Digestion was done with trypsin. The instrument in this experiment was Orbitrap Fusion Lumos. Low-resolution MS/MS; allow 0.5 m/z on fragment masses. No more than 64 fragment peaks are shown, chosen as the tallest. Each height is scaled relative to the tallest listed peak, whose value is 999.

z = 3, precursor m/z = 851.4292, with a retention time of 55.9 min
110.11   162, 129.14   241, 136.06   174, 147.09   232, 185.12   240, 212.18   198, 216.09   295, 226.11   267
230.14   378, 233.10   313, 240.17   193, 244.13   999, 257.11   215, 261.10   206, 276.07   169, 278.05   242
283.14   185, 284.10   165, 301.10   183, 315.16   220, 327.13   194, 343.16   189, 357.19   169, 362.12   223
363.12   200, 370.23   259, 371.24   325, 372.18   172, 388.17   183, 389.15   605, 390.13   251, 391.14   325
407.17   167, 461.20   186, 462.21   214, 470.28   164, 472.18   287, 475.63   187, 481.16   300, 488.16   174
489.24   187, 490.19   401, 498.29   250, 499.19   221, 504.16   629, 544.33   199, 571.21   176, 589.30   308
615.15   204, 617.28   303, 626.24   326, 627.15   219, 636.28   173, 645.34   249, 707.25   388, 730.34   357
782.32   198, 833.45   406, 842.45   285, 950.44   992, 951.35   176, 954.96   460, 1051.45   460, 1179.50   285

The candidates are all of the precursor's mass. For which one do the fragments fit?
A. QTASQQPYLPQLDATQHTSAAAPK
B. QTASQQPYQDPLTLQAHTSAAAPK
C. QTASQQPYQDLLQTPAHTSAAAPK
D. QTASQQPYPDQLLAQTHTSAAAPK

Choice C (QTASQQPYQDLLQTPAHTSAAAPK).

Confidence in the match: near certain
Peak labels: 110.11 = H immonium; 129.14 = y1-18; 136.06 = Y immonium; 147.09 = y1; 226.11 = y2-18; 230.14 = b2; 244.13 = y2; 283.14 = b3-18; 301.10 = b3; 315.16 = y3; 371.24 = b7(2+) or b4-17; 388.17 = b4; 488.16 = a5; 544.33 = y6; 626.24 = b6-18; 645.34 = y7; 782.32 = y8; 950.44 = y10; 951.35 = y10+i; 954.96 = y18(2+) or b17(2+); 1051.45 = y11; 1179.50 = y12